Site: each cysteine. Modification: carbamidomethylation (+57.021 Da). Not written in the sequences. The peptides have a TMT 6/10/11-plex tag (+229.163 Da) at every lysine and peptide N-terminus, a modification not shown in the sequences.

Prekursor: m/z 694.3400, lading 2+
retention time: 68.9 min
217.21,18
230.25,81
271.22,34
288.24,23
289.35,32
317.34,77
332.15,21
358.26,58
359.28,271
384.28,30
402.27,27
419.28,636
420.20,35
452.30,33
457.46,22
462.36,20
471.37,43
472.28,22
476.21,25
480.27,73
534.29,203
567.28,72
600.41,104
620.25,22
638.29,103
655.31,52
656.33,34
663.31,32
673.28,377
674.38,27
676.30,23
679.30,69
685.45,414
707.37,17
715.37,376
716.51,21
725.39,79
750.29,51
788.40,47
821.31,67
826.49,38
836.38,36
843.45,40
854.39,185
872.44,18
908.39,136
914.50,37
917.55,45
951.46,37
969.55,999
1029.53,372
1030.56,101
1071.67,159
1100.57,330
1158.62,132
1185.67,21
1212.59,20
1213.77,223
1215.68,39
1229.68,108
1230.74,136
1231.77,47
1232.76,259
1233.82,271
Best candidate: SYSASEDMIR, probability 0.99
PTMs: only the fixed ones
Calculated monoisotopic mass: 1386.6652 Da
Mass error: +0.2 ppm
Share of listed intensity explained: 56%
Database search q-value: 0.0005
Source protein: Nucleolin S homeolog (PAPYR_8034, A0ABQ8UBH7)
Neutral mass: 1386.665 Da
Termini: one end was not made by the enzyme
Stretches of unproven order: none
Explained peaks:
b7+: 969.55
y3+: 419.28
precursor-H2O++: 685.45
b8+: 1100.57
b9+: 1213.77
y4+: 534.29
b6+: 854.39
y9+: 1071.67
y8+: 908.39
b4+: 638.29
b5+: 725.39
b1+: 317.34
b2+: 480.27
b3+: 567.28
y7+: 821.31
y6+: 750.29
a6+: 826.49
b7-H2O+: 951.46
b6-H2O+: 836.38
y3+ isotope: 420.20
y2-NH3+: 271.22
a2+: 452.30
y5+: 663.31
a1+: 289.35
y2+: 288.24
b4-H2O+: 620.25
a9+: 1185.67
y5++: 332.15
b2-H2O+: 462.36
b5-H2O+: 707.37

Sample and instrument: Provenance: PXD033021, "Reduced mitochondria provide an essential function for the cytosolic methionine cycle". Sample from Paratrimastix pyriformis. Conditions of this sample: material: cells; tmt channels: differential centrifugation subcellular fractions (LOPIT). The peptides result from digestion with trypsin. Instrument = Orbitrap Fusion; fragmentation = CID. MS2 resolution: low (0.5 m/z tolerance).